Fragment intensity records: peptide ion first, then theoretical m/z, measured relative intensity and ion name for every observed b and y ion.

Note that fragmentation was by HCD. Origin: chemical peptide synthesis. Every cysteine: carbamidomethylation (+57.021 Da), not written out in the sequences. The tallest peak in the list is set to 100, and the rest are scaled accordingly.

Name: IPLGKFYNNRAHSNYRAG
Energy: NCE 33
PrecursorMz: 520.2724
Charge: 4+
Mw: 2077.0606
Mz: [211.144,466.241,523.915,566.613,580.284,585.620,623.315,630.303,655.666,667.316,706.383,711.835,785.369,849.416,877.927,934.469]
int: [100,4,4,7,7,33,39,9,31,10,3,27,50,5,36,10]
ion: ["b2","y4","y13³⁺","y14³⁺","y5","y15³⁺","y16³⁺","y11²⁺","y17³⁺","y6","b12²⁺","y12²⁺","y13²⁺","y14²⁺","y15²⁺","y16²⁺"]

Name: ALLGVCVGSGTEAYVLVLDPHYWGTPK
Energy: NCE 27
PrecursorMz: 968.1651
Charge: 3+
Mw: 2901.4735
Mz: [147.113,185.128,244.166,298.213,345.213,355.234,402.235,444.722,454.302,493.248,550.762,588.314,607.304,614.333,656.838,713.401,751.377,762.914,770.423,844.446,879.964,888.436,944.486,985.489,995.009,1015.524,1023.520,1067.036,1076.559,1095.547,1100.516,1144.567,1145.081,1213.600,1215.604,1225.096,1274.631,1303.141,1312.668,1330.165,1359.683,1378.667,1425.753,1477.736,1524.821,1687.884,1689.888,1758.921,1887.964]
int: [1,37,23,12,4,43,10,2,37,26,3,11,5,20,3,22,9,4,3,4,5,4,3,100,4,3,12,13,3,72,47,2,26,49,15,60,9,19,35,2,4,5,36,4,12,7,2,3,2]
ion: ["y1","b2","y2","b3","y3","b4","y4","y7²⁺","b5","y8²⁺","y9²⁺","y5","y10²⁺","b6","y11²⁺","b7","y6","y13²⁺","b8","y14²⁺","y15²⁺","y7","y16²⁺","y8","y17²⁺","b11","y18²⁺","y19²⁺","b21²⁺","y20²⁺","y9","b12","y21²⁺","y10","b13","y22²⁺","y23²⁺","y24²⁺","y11","b25²⁺","y25²⁺","b14","y12","b15","y13","y14","b17","y15","y16"]

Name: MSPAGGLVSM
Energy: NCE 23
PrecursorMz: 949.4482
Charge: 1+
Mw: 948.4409
Mz: [387.170,444.191,501.213,506.264,563.286,614.297,713.365,731.376,800.397,818.408]
int: [2,2,5,1,5,42,100,73,28,4]
ion: ["b4","b5","b6","y5","y6","b7","b8","y8","b9","y9"]

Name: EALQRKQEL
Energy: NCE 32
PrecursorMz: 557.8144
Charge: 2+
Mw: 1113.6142
Mz: [132.102,201.087,261.145,314.171,389.203,401.233,427.746,457.775,492.267,493.293,517.298,598.331,673.399,726.426,801.458,854.484,914.542,983.527,985.579]
int: [18,51,5,5,4,22,42,54,100,54,15,13,33,47,66,26,53,5,8]
ion: ["y1","b2","y2","b3","y3","y6²⁺","b7²⁺","y7²⁺","b8²⁺","y8²⁺","y4","b5","y5","b6","y6","b7","y7","b8","y8"]

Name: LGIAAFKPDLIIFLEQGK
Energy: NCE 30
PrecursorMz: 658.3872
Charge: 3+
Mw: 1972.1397
Mz: [147.113,171.113,204.134,284.197,332.193,355.234,361.198,417.740,426.271,461.235,513.803,570.345,573.340,574.320,626.887,636.864,700.911,701.434,721.388,774.445,809.964,834.472,845.482,902.024,913.514,930.535,947.556,1026.598,1139.682,1252.766,1272.720]
int: [8,14,9,22,16,9,9,13,8,28,6,6,15,52,3,3,11,11,100,11,26,61,56,6,11,27,5,48,36,6,23]
ion: ["y1","b2","y2","b3","y3","b4","y6²⁺","y7²⁺","b5","y4","b10²⁺","b11²⁺","b6","y5","b12²⁺","y11²⁺","y12²⁺","b7","y6","y13²⁺","y14²⁺","y7","y15²⁺","y16²⁺","b9","y17²⁺","y8","b10","b11","b12","y11"]

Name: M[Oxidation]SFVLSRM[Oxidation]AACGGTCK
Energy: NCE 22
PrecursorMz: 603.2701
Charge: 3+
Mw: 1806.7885
Mz: [235.075,341.636,382.143,481.212,522.234,528.254,563.773,594.296,607.757,664.299,682.265,713.834,753.302,787.368,830.884]
int: [35,4,34,13,6,16,18,60,46,100,18,97,5,99,21]
ion: ["b2","y6²⁺","b3","b4","y5","b9²⁺","b10²⁺","b5","y11²⁺","y12²⁺","y6","y13²⁺","y7","y14²⁺","y15²⁺"]

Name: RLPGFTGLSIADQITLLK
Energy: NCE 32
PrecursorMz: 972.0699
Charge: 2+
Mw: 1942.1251
Mz: [147.113,260.197,270.192,373.281,424.267,465.264,474.329,507.813,521.806,557.324,571.335,587.413,614.838,672.383,678.867,715.471,729.404,735.409,785.933,830.498,837.477,842.475,842.488,894.019,899.017,901.535,929.520,1014.619,1042.604,1101.651,1113.641,1228.668,1356.727,1372.805,1469.811,1570.859,1673.947,1683.943,1797.027]
int: [34,49,31,27,4,12,42,2,6,30,13,9,29,10,59,19,13,40,61,6,3,54,54,2,6,10,29,14,55,3,42,100,55,3,23,20,5,21,12]
ion: ["y1","y2","b2","y3","b4","b9²⁺","y4","y9²⁺","b10²⁺","b11²⁺","b5","y5","b12²⁺","b6","b13²⁺","y6","b7","b14²⁺","b15²⁺","y7","y16²⁺","b16²⁺","b8","y17²⁺","b17²⁺","y8","b9","y9","b10","y10","b11","b12","b13","y13","b14","b15","y16","b16","b17"]

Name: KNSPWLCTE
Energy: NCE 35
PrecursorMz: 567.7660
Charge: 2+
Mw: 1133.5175
Mz: [148.060,243.145,249.108,307.158,330.177,409.139,427.230,494.239,613.309,726.393,805.355,886.424]
int: [69,20,100,8,23,33,6,6,45,36,3,10]
ion: ["y1","b2","y2","b5²⁺","b3","y3","b4","b8²⁺","b5","b6","y6","b7"]

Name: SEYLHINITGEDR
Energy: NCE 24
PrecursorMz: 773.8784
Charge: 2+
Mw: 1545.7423
Mz: [175.119,217.082,290.146,380.145,476.210,493.229,527.767,577.258,584.309,630.288,665.841,690.342,743.372,804.385,857.415,917.469,970.499,1054.528,1167.612,1257.611,1330.675,1372.638]
int: [18,12,22,45,15,11,75,28,32,54,53,14,53,100,14,76,15,73,15,15,7,11]
ion: ["y1","b2","y2","b3","y4","b4","y9²⁺","y5","y10²⁺","b5","y11²⁺","y6","b6","y7","b7","y8","b8","y9","y10","b11","y11","b12"]

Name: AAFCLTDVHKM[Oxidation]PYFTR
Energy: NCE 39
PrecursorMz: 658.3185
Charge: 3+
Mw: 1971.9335
Mz: [143.081,175.119,276.167,290.150,423.235,479.744,548.274,586.298,597.808,655.322,683.351,705.845,762.387,830.387,842.403,958.482,1095.540]
int: [24,47,7,11,13,6,23,5,8,5,100,12,11,22,5,20,10]
ion: ["b2","y1","y2","b3","y3","y7²⁺","y8²⁺","y4","y9²⁺","y10²⁺","y5","y11²⁺","y12²⁺","y6","y13²⁺","y7","y8"]

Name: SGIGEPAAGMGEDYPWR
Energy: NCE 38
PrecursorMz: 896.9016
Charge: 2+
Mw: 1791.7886
Mz: [145.061,175.119,258.145,315.166,361.198,444.209,458.251,621.314,675.301,736.341,865.384,922.405,1053.446,1110.467,1181.504,1252.542,1349.594,1535.658]
int: [2,22,8,9,1,5,26,100,2,13,4,20,8,31,27,15,54,4]
ion: ["b2","y1","b3","b4","y2","b5","y3","y4","y12²⁺","y5","y6","y7","y8","y9","y10","y11","y12","y14"]

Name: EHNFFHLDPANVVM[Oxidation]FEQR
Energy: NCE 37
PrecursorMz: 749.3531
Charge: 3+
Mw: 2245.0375
Mz: [175.119,267.109,303.178,381.152,406.677,520.733,528.220,569.259,579.289,661.314,661.799,675.289,726.324,812.347,825.392,924.461,925.432,1038.504,1040.458,1109.541,1206.594]
int: [77,100,90,34,13,47,32,11,68,10,10,44,58,25,68,14,26,24,48,9,26]
ion: ["y1","b2","y2","b3","b6²⁺","b8²⁺","b4","b9²⁺","y4","y11²⁺","b11²⁺","b5","y5","b6","y6","y7","b7","y8","b8","y9","y10"]